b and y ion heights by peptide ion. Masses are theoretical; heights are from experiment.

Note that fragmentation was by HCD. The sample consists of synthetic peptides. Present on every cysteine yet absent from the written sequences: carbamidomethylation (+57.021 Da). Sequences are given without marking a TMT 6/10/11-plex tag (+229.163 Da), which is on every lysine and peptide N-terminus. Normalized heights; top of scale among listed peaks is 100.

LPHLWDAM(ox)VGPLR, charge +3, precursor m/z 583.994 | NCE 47
175.119 21 y1
271.176 2 y5^2
289.187 25 b3^2
343.254 100 b1
345.729 4 b4^2
385.256 5 y3
438.768 1 b5^2
440.307 36 b2
442.277 15 y4
496.282 10 b6^2
531.800 4 b7^2
541.346 11 y5
577.366 37 b3
690.450 4 b4
759.418 1 y7
874.445 1 y8

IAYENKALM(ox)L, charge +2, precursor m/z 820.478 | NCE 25
343.254 50 b1
414.291 25 b2
589.353 25 b6^2
624.871 38 b7^2
681.413 100 b8^2
706.397 12 b4
754.931 75 b9^2
1297.702 25 y9

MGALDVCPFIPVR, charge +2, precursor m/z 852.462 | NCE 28
175.119 33 y1
361.211 39 b1
371.240 46 y3
418.232 6 b2
484.324 8 y4
489.269 27 b3
602.353 20 b4
717.380 100 b5
728.445 26 y6
816.449 33 b6
888.476 26 y7
976.479 41 b7
987.544 83 y8
1102.571 23 y9
1215.655 14 y10
1220.600 16 b9
1286.693 9 y11
1333.685 38 b10
1343.714 36 y12
1529.806 9 b12

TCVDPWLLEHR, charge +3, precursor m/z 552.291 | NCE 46
156.593 1 y2^2
175.119 56 y1
312.178 53 y2
331.218 32 b1
441.220 12 y3
491.249 87 b2
554.305 32 y4
590.317 22 b3
667.389 35 y5
705.344 100 b4
802.397 8 b5
853.468 11 y6
950.521 6 y7
988.476 2 b6

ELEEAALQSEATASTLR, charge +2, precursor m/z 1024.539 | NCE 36
175.119 45 y1
288.203 8 y2
359.213 100 b1
389.251 7 y3
472.297 47 b2
476.283 11 y4
547.320 10 y5
601.339 68 b3
648.367 9 y6
719.405 36 y7
730.382 79 b4
801.419 71 b5
848.447 10 y8
872.456 84 b6
935.479 29 y9
985.540 45 b7
1063.538 30 y10
1113.599 25 b8
1176.622 29 y11
1200.631 6 b9
1247.659 28 y12
1318.696 30 y13
1329.674 12 b10
1400.711 5 b11
1447.739 20 y14
1576.781 12 y15
1689.865 7 y16
1873.959 7 b16

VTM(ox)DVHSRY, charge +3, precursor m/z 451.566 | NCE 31
182.081 1 y1
281.640 64 y4^2
329.239 14 b1
331.174 41 y5^2
338.182 3 y2
388.688 2 y6^2
425.214 69 y3
430.286 20 b2
462.206 1 y7^2
464.742 1 b6^2
512.729 2 y8^2
562.273 100 y4
577.322 10 b3
661.342 10 y5
692.349 67 b4
776.369 12 y6
791.417 9 b5
1024.452 1 y8

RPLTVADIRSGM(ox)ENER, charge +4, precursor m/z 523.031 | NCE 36
175.119 8 y1
193.639 1 b1^2
349.232 1 b4^2
386.271 1 b1
398.766 2 b5^2
417.929 2 b9^3
418.204 2 y3
434.284 4 b6^2
491.798 100 b7^2
547.247 3 y4
548.340 2 b8^2
554.264 32 y9^2
595.987 2 b14^3
639.002 2 b15^3
647.296 2 y11^2
696.830 1 y12^2
838.336 1 y7

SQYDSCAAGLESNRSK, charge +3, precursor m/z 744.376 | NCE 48
317.202 79 b1
367.230 6 y4^2
376.276 73 y1
410.746 12 y5^2
445.261 100 b2
463.308 58 y2
608.324 34 b3
723.351 93 b4
810.383 22 b5
812.402 6 y13^2
820.484 11 y5
949.526 5 y6
970.414 18 b6
1041.451 10 b7
1119.632 12 y8
1169.509 10 b9
1190.669 6 y9

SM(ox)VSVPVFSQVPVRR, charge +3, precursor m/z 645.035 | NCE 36
166.114 4 y2^2
175.119 96 y1
264.174 31 y4^2
313.708 10 y5^2
317.202 19 b1
331.220 3 y2
377.738 10 y6^2
421.254 17 y7^2
430.288 4 y3
464.238 17 b2
494.788 22 y8^2
527.341 74 y4
544.322 4 y9^2
563.306 21 b3
592.849 88 y10^2
626.410 19 y5
642.383 19 y11^2
650.338 41 b4
685.899 14 y12^2
735.433 19 y13^2
749.406 100 b5
754.468 13 y6
841.500 28 y7
879.992 14 b14^2
945.528 32 b7
988.569 32 y8
1087.637 8 y9
1184.690 32 y10

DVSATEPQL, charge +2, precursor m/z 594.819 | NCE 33
132.102 2 y1
260.160 9 y2
345.197 7 b1
357.213 58 y3
444.266 9 b2
531.298 11 b3
602.335 20 b4
703.382 31 b5
832.425 100 b6
1057.536 2 b8